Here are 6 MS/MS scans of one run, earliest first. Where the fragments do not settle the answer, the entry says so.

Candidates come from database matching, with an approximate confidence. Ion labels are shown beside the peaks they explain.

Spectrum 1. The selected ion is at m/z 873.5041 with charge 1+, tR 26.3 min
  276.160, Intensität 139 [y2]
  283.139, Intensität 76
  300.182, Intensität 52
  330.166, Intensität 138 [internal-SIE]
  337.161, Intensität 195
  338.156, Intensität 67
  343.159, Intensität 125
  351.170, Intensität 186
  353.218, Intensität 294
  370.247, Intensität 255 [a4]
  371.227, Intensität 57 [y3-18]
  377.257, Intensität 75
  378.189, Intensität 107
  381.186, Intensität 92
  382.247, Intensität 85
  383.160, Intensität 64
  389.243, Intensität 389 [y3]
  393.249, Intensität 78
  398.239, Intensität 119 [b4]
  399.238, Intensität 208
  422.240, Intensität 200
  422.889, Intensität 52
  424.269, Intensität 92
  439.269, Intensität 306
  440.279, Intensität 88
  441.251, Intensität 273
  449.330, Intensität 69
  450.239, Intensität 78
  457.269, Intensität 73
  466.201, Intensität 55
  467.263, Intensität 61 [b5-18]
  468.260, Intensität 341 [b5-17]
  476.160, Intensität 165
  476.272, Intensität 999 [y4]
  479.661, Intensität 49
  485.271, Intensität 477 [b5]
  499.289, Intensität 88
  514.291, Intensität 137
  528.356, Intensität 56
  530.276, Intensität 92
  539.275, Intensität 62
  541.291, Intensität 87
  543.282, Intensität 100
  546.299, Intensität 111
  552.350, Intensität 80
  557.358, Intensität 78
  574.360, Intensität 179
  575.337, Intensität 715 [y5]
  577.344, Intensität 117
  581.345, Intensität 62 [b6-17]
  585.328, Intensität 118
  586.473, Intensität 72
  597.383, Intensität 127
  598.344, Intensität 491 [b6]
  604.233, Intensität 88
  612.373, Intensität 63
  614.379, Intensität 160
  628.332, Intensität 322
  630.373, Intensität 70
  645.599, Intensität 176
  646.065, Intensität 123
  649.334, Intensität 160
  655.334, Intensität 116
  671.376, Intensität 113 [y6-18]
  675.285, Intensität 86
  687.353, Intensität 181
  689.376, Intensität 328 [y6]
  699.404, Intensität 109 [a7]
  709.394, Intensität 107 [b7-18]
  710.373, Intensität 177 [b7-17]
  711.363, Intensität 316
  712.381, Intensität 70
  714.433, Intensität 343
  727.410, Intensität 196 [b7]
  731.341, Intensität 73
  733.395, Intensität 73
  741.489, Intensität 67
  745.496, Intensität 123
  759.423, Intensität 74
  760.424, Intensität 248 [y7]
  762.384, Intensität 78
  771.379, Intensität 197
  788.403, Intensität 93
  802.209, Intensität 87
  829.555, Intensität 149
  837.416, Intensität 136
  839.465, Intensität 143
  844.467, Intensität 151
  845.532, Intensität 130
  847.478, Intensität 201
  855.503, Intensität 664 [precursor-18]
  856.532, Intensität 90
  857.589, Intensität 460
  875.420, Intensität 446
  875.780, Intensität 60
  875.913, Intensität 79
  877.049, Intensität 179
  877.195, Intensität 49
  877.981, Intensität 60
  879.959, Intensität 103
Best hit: LANVSIEK, probability 0.95
Precursor mass error: +0.1 ppm
Bonds covered: 7 of 7
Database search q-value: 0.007
Protein: Coatomer subunit beta (COPB1, P53618)
Stretches of unproven order: none

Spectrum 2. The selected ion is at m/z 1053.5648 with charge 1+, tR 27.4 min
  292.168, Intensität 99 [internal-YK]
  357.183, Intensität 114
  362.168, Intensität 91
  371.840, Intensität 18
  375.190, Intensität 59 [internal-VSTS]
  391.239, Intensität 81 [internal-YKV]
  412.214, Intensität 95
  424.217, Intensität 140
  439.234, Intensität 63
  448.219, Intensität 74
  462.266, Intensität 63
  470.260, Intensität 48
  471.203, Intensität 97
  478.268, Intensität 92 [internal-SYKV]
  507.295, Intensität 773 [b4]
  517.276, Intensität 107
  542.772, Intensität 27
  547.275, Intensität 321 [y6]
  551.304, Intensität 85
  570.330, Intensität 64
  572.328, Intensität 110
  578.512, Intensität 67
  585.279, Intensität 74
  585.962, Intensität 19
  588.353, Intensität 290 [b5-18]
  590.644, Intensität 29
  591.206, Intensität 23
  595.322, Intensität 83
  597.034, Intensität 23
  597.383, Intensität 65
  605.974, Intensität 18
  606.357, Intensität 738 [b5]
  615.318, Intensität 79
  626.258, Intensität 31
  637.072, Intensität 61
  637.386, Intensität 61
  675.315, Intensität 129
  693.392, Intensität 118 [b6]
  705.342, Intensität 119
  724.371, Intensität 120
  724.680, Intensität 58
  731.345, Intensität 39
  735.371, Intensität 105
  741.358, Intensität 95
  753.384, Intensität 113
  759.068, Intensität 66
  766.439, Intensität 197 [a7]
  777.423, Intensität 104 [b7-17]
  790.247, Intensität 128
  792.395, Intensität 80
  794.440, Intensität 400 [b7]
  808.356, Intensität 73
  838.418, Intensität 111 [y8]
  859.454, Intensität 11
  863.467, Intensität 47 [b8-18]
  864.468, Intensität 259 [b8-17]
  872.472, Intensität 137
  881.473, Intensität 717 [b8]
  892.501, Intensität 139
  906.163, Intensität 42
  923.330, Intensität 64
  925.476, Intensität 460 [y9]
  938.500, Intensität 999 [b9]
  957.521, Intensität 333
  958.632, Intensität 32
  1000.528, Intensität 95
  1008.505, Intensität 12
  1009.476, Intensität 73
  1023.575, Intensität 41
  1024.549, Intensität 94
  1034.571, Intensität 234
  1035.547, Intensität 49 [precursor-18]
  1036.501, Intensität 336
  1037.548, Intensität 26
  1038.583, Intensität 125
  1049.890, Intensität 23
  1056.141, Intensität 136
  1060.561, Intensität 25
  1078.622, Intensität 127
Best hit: KSYKVSTSGP, probability 0.98
Precursor mass error: +6.9 ppm
Bonds covered: 8 of 9
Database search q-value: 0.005
Protein: Keratin, type II cytoskeletal 8 (KRT8, P05787)
Stretches of unproven order: Y3-K4

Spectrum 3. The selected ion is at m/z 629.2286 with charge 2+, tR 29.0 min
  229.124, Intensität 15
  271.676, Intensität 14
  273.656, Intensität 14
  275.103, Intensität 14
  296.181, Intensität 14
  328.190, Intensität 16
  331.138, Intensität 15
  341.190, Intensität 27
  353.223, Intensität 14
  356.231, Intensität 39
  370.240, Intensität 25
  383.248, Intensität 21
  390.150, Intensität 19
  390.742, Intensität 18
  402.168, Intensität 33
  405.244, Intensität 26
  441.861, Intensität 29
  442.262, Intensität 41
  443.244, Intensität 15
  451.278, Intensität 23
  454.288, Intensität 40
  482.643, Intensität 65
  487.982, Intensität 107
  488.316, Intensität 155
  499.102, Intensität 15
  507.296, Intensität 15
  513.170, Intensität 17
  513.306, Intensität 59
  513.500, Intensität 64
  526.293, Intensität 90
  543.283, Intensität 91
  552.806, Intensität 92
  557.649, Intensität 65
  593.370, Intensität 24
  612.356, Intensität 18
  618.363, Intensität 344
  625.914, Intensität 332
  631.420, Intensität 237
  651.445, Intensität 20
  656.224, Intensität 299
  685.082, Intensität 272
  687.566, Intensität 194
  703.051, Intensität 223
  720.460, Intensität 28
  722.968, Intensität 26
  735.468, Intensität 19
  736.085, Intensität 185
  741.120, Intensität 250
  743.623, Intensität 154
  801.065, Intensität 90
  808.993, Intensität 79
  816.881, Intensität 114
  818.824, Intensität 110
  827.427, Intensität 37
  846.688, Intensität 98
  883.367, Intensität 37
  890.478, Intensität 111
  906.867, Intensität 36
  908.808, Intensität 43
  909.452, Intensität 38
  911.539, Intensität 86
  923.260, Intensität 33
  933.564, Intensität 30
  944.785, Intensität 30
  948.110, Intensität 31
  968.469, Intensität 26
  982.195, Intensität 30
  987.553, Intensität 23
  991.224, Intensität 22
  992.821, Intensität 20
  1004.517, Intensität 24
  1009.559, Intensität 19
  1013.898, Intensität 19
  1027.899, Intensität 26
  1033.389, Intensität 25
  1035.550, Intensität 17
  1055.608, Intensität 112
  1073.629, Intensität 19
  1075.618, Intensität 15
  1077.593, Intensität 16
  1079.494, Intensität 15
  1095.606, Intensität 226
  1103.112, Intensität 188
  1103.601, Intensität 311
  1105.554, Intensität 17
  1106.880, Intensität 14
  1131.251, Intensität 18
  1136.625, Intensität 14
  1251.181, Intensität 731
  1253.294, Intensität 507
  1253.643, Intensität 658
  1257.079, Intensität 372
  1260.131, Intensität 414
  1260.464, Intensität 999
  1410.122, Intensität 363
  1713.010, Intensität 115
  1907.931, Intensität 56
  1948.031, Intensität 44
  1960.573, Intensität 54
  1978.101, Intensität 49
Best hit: no confident match

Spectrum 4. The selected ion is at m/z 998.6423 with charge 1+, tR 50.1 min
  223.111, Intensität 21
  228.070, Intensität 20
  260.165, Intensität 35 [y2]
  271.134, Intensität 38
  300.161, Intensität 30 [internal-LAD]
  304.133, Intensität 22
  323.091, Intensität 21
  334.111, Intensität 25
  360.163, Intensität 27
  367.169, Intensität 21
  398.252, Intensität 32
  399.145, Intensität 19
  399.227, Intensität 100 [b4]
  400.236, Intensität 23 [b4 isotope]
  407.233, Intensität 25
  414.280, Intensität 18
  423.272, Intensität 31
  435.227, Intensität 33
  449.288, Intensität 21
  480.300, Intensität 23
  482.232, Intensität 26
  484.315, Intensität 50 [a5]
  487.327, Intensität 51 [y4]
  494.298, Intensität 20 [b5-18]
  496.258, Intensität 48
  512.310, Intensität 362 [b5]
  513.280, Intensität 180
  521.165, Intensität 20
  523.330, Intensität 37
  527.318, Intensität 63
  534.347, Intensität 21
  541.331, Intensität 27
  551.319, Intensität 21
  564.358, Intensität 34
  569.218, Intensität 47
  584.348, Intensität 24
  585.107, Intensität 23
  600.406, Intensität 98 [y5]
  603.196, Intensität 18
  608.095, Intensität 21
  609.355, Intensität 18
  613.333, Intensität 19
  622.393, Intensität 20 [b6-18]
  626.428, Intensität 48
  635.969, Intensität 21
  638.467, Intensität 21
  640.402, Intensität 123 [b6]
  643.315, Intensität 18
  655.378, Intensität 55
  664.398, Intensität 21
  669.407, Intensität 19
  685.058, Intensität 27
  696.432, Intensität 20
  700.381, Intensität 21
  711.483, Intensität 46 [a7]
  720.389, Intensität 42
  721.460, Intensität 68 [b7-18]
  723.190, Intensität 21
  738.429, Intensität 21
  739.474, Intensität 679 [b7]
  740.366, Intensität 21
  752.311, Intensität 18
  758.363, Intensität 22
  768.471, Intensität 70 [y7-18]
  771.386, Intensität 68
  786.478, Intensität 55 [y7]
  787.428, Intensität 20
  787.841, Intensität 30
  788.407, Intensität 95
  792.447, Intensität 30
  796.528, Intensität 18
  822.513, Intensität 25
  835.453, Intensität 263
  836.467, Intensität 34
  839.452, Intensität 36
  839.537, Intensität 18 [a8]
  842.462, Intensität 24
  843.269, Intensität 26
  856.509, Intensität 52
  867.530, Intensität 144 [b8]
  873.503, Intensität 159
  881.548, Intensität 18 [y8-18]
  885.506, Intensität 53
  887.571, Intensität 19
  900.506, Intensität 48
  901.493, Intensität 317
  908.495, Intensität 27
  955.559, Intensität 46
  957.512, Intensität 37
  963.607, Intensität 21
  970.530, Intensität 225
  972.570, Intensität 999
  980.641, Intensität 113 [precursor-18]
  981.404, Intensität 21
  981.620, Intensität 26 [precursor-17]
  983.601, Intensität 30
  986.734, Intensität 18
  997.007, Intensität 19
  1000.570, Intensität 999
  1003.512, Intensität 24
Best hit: VLADLKVQL, probability 0.95
Precursor mass error: +17.9 ppm
Bonds covered: 6 of 8
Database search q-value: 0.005
Protein: Prefoldin subunit 4 (PFDN4, Q9NQP4)
Stretches of unproven order: V1-L2, A3-D4

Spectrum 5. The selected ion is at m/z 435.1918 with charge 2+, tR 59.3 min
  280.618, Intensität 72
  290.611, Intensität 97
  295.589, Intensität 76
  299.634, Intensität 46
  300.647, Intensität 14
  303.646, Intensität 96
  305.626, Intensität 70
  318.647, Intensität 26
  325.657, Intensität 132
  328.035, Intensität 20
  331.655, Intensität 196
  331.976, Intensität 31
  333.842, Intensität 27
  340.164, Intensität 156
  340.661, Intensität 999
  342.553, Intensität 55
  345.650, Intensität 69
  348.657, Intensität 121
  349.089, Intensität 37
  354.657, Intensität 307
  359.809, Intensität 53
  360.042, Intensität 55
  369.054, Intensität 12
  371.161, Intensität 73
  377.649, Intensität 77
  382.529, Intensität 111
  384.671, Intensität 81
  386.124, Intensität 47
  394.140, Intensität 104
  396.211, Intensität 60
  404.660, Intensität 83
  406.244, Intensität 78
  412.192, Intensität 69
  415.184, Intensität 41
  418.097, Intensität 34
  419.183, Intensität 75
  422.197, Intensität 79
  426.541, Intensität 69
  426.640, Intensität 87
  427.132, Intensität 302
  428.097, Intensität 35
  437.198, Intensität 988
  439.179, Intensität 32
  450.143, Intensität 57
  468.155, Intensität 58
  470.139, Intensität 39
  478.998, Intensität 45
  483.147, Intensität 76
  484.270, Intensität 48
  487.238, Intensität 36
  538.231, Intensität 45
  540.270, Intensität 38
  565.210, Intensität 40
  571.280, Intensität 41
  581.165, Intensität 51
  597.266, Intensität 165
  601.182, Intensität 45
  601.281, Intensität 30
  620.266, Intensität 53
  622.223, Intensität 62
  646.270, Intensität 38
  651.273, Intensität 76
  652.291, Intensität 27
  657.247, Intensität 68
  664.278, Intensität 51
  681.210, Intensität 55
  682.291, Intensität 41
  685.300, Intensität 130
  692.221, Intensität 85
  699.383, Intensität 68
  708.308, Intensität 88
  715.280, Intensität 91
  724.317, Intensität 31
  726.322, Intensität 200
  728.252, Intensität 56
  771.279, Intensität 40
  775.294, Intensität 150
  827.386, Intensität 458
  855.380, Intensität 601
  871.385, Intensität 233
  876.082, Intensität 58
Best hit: unidentified

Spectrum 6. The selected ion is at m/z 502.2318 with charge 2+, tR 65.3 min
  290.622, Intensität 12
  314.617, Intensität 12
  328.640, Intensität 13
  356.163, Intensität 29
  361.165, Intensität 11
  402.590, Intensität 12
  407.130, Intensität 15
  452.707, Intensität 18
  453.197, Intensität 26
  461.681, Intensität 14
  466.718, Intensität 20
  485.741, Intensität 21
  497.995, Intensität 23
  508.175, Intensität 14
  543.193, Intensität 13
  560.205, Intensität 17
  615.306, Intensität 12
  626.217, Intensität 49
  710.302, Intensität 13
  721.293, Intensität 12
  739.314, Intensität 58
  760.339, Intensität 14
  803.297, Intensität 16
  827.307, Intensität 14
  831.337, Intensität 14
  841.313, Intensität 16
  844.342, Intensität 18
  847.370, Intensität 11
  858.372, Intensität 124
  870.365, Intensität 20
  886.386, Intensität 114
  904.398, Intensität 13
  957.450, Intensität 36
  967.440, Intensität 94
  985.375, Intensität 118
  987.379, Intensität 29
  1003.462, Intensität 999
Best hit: not identified

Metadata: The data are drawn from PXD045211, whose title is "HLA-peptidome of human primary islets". The sample under study is from Homo sapiens. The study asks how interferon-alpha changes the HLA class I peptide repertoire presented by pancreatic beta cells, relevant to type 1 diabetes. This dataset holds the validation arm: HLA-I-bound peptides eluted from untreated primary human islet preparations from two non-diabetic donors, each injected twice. Conditions of this sample: material: pancreatic islets; clinical group: non-diabetic donor; treatment: none (untreated); extract: HLA class I-bound peptides (W6/32 immunoprecipitation). The samples were not digested with a protease. Recorded on timsTOF SCP.